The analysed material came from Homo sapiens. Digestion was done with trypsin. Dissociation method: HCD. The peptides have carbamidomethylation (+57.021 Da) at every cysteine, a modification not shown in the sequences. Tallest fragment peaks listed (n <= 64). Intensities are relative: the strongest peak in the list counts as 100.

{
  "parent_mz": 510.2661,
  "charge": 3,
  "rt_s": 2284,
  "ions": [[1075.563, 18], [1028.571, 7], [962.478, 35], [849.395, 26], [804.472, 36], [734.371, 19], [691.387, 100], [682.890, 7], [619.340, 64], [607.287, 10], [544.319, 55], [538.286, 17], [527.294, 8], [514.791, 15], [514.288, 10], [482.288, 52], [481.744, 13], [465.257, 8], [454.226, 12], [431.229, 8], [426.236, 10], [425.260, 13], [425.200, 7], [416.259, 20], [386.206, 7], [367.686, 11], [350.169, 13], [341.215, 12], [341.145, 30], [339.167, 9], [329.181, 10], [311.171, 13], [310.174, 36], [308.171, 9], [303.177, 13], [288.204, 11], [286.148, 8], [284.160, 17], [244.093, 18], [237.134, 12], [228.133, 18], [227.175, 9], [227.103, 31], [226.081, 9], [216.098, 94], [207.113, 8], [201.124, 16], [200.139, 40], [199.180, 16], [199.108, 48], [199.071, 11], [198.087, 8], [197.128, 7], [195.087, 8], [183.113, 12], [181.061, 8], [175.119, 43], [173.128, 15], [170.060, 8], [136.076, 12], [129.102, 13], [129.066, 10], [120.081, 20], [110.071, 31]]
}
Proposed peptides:
1) PENILLDDHGHIR, 0.99
Formula: C66H105N21O21; Theoretical neutral mass: 1527.7794 Da; Precursor error: -1.9 ppm; Matched intensity: 58%; Bond coverage: 11 of 12; Source protein: G protein-coupled receptor kinase 6 (GRK6, P43250)
Explained peaks: [(216.098, "int. EN-CO"), (619.340, "y5"), (482.288, "y4"), (199.108, "a2"), (175.119, "y1"), (200.139, "int. NI-CO"), (310.174, "y5^2"), (962.478, "y8"), (227.103, "b2"), (110.071, "immonium H"), (341.145, "b3"), (849.395, "y7"), (734.371, "y6"), (228.133, "int. NI"), (1075.563, "y9"), (244.093, "int. EN"), (538.286, "y9^2"), (199.180, "int. IL-CO"), (481.744, "y8^2"), (425.260, "y3"), (454.226, "b4"), (367.686, "y6^2"), (288.204, "y2"), (426.236, "a4"), (308.171, "int. GHI"), (227.175, "int. IL"), (226.081, "int. EN-H2O"), (195.087, "int. HG"), (465.257, "y4-NH3"), (425.200, "y7^2")]